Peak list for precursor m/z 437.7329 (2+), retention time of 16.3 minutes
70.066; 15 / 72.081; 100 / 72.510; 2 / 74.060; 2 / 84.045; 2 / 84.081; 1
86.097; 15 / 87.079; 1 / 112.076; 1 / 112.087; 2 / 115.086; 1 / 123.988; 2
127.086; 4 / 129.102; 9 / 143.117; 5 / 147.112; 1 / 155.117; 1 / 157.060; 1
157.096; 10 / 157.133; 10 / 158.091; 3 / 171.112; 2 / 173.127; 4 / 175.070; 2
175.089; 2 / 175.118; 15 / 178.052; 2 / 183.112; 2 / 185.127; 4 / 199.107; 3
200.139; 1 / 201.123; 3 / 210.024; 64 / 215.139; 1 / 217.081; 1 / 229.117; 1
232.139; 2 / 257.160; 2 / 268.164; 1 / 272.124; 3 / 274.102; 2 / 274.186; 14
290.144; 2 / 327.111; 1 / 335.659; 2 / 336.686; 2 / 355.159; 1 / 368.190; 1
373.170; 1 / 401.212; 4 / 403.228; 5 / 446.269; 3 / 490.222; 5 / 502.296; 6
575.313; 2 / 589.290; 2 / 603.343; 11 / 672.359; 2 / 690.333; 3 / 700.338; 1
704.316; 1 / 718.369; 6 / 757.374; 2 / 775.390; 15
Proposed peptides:
* VGDTVEVR, probability 0.99
Precursor error: -5.0 ppm
Matched intensity: 55%
Cleavages seen: 7 of 7
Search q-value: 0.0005
Protein's organism: Nitrospira moscoviensis
Measured neutral mass: 873.451 Da
Fragment ions: 72.081 is imm. V; 175.118 is y1; 775.390 is y7; 274.186 is y2; 603.343 is y5; 157.096 is b2; 129.102 is a2; 502.296 is y4; 718.369 is y6; 403.228 is y3; 173.127 is int(TV-28); 201.123 is int(TV); 158.091 is y1-17; 272.124 is b3; 112.087 is imm. R-17; 74.060 is imm. T; 274.102 is int(GDT); 757.374 is y7-18; 84.045 is imm. E-18; 257.160 is y2-17; 183.112 is int(TV-18); 217.081 is int(DT); 355.159 is b4-18; 229.117 is int(VE); 373.170 is b4

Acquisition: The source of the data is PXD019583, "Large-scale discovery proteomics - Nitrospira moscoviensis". Sample from Nitrospira moscoviensis. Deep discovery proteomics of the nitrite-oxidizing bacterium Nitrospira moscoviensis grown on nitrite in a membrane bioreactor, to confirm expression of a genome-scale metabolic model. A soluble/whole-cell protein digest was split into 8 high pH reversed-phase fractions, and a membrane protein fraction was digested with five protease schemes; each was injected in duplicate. Conditions of this sample: run type: fraction series; strain: M-1; genome: NZ_CP011801.1; material: cells; medium: NOB mineral salts medium with nitrite; setting: membrane bioreactor, steady state; extract: soluble protein fraction, high pH reversed-phase fractionated; fraction: high pH fraction 1. Enzyme used for proteolysis: trypsin. For these measurements the instrument was Q Exactive.